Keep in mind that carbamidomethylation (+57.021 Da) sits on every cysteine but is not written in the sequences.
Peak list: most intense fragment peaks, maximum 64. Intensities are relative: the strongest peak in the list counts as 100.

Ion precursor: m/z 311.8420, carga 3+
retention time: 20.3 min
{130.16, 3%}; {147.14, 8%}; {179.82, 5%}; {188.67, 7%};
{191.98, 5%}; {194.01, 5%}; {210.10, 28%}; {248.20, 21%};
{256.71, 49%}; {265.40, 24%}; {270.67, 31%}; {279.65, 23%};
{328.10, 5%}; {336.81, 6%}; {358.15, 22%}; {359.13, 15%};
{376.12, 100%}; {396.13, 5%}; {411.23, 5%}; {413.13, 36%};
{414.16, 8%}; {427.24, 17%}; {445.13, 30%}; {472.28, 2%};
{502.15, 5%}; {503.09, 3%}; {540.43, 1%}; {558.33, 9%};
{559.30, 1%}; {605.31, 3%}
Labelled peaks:
376.12,y3
188.67,y3^2+
358.15,b4
445.13,b5
558.33,b6
336.81,b7^2+
427.24,b5-18
270.67,b6-18^2+
279.65,b6^2+ or y5-18^2+
559.30,b6 isotope
Peptide: KSAASLNSR (high, 98%)
Formula: C37H68N14O14
Calculated mass: 932.5039 Da
Precursor mass error: +0.2 ppm
Backbone bonds with an ion: 4 of 8
Source protein: Serine protease 1 (PRSS1, P00760)
Residues: 114-122
Taxon: Bos taurus
Measured neutral mass: 932.504 Da

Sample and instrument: Organism of origin: Homo sapiens. Experimental condition: material: gel band from GST pull-down; extract: in-gel tryptic digest of silver-stained SDS-PAGE band. Digestion enzyme: trypsin. Spectra were acquired by CID fragmentation; the instrument was LTQ FT Ultra. Fragment m/z values are accurate only to about 0.5.